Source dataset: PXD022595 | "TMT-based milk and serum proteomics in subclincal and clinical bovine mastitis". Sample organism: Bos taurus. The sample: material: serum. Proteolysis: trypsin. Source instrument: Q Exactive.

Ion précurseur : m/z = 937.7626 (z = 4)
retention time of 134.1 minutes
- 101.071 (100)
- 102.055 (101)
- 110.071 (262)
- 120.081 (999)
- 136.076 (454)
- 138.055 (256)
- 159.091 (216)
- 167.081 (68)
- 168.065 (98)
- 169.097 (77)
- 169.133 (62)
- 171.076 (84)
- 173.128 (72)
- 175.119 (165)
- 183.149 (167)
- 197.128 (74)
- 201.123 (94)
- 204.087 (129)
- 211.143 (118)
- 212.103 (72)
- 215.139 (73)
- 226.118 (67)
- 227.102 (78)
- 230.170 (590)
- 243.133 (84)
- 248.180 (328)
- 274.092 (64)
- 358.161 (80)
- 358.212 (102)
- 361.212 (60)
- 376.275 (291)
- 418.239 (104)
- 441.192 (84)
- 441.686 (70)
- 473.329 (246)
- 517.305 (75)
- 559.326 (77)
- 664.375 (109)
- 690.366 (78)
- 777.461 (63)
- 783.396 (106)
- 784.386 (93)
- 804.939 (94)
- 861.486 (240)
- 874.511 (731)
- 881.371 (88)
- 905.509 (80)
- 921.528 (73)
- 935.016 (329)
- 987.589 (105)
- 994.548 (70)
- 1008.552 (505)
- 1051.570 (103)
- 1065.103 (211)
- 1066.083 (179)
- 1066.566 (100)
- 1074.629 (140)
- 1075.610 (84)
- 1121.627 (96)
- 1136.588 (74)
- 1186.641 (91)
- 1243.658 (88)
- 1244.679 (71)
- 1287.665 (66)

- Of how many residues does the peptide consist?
  31 amino acid residues.

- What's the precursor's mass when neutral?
  The neutral mass is 3747.021 Da, from (m/z − 1.00728) × 4.

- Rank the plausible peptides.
  1. [TMT6plex]-MSLSSFIVNRPFLFFILEDSTSLPLFVGSVR	99%

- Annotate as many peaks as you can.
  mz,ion
175.119,y1+
418.239,y4+
517.305,y5+
664.375,y6+
777.461,y7+
874.511,y8+
987.589,y9+
1074.629,y10+
361.212,b1+
804.939,b12++
861.486,b13++
935.016,b14++
1008.552,b15++
1065.103,b16++
1121.627,b17++
1243.658,b19++
1244.679,y12-H2O+
173.128,SL-CO internal
183.149,LP-CO internal
201.123,SL internal
211.143,LP internal
215.139,LE-CO internal
243.133,LE internal
358.161,LED internal
358.212,PFL internal
102.055,immonium E
120.081,immonium F
230.170,intact tag

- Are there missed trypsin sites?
  Count: 0.

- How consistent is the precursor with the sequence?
  The expected m/z is 937.7651, making the error -2.7 ppm.

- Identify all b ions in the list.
  b1, b12, b13, b14, b15, b16, b17 and b19.

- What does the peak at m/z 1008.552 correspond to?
  The identity of the m/z 1008.552 peak is b15++: the first 15 residues (MSLSSFIVNRPFLFF), charge 2+.